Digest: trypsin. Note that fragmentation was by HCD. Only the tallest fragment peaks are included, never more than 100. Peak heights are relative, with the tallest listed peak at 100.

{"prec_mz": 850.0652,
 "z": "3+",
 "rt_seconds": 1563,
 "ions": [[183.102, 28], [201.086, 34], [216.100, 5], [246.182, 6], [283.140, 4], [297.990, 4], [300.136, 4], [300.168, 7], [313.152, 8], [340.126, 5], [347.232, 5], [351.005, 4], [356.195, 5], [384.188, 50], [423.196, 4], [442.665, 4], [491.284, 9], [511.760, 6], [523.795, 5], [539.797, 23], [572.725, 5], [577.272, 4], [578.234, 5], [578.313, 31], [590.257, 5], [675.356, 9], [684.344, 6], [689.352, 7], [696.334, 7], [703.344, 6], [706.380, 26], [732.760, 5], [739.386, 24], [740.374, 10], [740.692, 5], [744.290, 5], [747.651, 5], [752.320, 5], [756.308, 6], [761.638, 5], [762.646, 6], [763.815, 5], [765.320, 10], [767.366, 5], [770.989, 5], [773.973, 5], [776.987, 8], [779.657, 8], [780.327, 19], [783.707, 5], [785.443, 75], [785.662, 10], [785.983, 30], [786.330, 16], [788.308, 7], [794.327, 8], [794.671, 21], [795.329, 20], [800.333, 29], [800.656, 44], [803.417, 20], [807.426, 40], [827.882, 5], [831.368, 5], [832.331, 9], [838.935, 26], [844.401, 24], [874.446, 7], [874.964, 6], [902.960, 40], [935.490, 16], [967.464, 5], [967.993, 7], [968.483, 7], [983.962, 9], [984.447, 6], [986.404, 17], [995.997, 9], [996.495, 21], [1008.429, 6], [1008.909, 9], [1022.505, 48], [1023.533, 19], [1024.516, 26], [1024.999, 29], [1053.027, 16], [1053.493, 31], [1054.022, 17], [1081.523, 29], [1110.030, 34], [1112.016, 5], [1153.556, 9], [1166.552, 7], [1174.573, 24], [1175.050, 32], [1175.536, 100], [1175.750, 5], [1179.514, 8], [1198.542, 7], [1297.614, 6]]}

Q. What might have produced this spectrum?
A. AEEGGGGGEGAAQGAAAEPGAGPAREPAR
Assignment confidence: 99%

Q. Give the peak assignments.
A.
y11²⁺: 539.797
y14²⁺: 675.356
y16²⁺: 739.386
y17²⁺: 803.417
y18²⁺: 838.935
y19²⁺: 874.446
y20²⁺: 902.960
y21²⁺: 967.464
y22²⁺: 995.997
y23²⁺: 1024.516
y24²⁺: 1053.027
y25²⁺: 1081.523
y26²⁺: 1110.030
y27²⁺: 1174.573
b2: 201.086
b9: 744.290
parent-NH3³⁺: 844.401
int PGAG: 283.140
y22²⁺+i: 996.495

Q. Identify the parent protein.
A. TBC1 domain family member 2B (TBC1D2B, Q9UPU7), residues 8 to 36.